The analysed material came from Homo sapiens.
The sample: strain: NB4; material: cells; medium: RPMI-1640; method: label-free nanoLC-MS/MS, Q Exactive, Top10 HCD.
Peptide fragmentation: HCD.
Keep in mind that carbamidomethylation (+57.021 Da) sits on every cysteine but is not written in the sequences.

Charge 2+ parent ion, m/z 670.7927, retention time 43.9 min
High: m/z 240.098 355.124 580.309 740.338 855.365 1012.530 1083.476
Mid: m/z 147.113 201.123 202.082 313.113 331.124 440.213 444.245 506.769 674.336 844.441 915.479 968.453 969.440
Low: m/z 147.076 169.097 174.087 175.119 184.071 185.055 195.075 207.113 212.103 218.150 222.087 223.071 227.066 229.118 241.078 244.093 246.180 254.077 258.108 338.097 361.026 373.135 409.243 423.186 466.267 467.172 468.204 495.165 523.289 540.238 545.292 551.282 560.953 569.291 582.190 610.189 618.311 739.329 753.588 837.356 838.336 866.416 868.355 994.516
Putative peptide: EQN[Deamidated]IDCGGGYVK
Confidence in the match: very high
Lower-ranked matches: -
Chemical formula: C55H85N15O22S
Calculated monoisotopic mass: 1339.5714 Da
Explained intensity: 51%
Marked peaks: y8 (855.37) | b3-18 (355.12) | y10 (1083.48) | y7 (740.34) | b2-18 (240.10) | y6 (580.31) | y9 (968.45) | int. N[Deamidated]I-28 (201.12) | y1 (147.11) | b3 (373.14) | b2 (258.11) | y2 (246.18) | y5 (523.29) | b4-18 (468.20) | y4 (466.27) | y8-18 (837.36) | int. QN[Deamidated] (244.09) | y8-17 (838.34) | int. N[Deamidated]I (229.12) | y3 (409.24)